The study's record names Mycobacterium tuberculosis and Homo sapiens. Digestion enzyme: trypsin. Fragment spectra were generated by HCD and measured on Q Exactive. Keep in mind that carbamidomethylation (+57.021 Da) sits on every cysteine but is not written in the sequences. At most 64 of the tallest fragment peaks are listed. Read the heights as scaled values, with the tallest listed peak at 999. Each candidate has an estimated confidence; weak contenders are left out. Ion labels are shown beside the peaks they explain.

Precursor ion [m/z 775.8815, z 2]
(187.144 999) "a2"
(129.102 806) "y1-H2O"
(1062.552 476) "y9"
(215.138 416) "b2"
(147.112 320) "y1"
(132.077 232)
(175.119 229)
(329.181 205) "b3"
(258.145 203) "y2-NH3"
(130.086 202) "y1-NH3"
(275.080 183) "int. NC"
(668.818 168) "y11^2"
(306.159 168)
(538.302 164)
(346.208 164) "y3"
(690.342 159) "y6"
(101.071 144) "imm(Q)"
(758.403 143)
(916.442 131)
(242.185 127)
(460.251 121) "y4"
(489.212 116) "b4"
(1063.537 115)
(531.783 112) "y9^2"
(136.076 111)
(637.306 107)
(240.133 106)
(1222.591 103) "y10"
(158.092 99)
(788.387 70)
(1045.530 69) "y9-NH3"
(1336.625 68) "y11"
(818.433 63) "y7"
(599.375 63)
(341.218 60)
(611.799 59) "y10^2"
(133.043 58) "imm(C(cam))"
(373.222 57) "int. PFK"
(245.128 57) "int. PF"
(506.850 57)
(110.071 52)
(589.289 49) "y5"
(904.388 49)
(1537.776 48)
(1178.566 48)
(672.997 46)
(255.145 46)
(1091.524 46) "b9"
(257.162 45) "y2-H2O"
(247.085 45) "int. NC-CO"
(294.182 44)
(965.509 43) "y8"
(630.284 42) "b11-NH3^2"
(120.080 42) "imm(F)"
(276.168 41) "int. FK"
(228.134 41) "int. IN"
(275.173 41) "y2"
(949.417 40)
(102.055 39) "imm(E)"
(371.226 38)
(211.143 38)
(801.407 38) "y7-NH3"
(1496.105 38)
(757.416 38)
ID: TINCPFKTENAQK - confident, 99%
Modified residues: only the fixed ones
Matched intensity: 70%
Bonds covered: 11 of 12
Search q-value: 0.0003
Neutral mass: 1549.748 Da
Specificity: one end was not made by the enzyme
Order taken from the database: T1-I2